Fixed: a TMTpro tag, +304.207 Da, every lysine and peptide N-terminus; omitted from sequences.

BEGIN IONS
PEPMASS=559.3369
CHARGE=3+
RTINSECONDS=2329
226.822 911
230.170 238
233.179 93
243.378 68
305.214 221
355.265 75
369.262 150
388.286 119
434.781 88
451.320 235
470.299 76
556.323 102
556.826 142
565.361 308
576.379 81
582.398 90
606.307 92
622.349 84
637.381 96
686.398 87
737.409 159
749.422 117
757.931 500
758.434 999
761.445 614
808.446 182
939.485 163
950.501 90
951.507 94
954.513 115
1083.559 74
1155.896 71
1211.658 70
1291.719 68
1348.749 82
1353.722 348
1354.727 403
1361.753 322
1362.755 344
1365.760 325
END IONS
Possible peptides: {"KMAGDNK": "99%"}
Modified residues: only the fixed ones
Molecular formula: C54[13C]21H129N13[15N]6O20S
Theoretical neutral mass: 1674.9909 Da
Mass error: -1.2 ppm
Intensity explained: 21%
Source protein: Chaperone protein DnaK (dnaK, Q6MNF8)
Residues the ladder does not order: G4-D5
Fragment ions: {"intact tag": 305.214, "b1²⁺": 369.262, "b2²⁺": 434.781, "y1": 451.320, "b3²⁺": 470.299, "b5²⁺": 556.323, "b5²⁺+i": 556.826, "y2": 565.361, "y4": 737.409, "y5": 808.446, "y6": 939.485}

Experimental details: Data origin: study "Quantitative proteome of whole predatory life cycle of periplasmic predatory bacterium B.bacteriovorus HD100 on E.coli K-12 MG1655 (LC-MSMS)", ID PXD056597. Species sampled: Bdellovibrio bacteriovorus HD100. Sample details: strain: HD100 and K-12 MG1655; material: cell pellet; genotype: wild type; medium: Ca/HEPES buffer. Digestion enzyme: trypsin. MS/MS acquired on Orbitrap Fusion Lumos.